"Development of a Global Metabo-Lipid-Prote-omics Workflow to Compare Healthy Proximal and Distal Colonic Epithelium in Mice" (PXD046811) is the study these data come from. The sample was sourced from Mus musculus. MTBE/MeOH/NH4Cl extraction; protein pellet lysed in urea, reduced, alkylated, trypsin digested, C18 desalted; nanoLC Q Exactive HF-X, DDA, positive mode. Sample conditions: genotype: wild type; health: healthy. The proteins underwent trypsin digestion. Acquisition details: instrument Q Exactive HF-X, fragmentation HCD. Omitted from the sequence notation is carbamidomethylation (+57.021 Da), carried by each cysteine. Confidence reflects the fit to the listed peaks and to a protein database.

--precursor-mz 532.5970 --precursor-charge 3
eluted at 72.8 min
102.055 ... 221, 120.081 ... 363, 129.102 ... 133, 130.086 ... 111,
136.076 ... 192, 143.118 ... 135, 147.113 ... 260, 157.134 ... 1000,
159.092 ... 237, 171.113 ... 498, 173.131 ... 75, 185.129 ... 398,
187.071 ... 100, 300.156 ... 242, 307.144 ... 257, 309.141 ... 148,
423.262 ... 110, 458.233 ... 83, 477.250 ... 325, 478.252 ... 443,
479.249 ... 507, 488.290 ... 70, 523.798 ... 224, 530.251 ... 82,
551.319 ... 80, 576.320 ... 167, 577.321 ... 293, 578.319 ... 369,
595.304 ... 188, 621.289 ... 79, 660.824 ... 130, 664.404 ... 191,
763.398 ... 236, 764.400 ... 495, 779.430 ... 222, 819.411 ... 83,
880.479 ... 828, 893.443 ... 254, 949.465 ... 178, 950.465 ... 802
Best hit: AGFMLQEADKLGCR
Estimated confidence: uncertain, 60%
Observed mass: 1594.769 Da
Peak annotations: 819.411 (y7); 595.304 (y10 2+); 660.824 (y11 2+); 530.251 (y9-NH3 2+); 102.055 (imm. E); 120.081 (imm. F)
Probable co-eluting peptide: ALTDLQYIK, 2+, precursor 532.80. Ions: 147.113 (y1); 185.129 (b2); 423.262 (y3); 551.319 (y4); 664.404 (y5); 779.430 (y6); 880.479 (y7)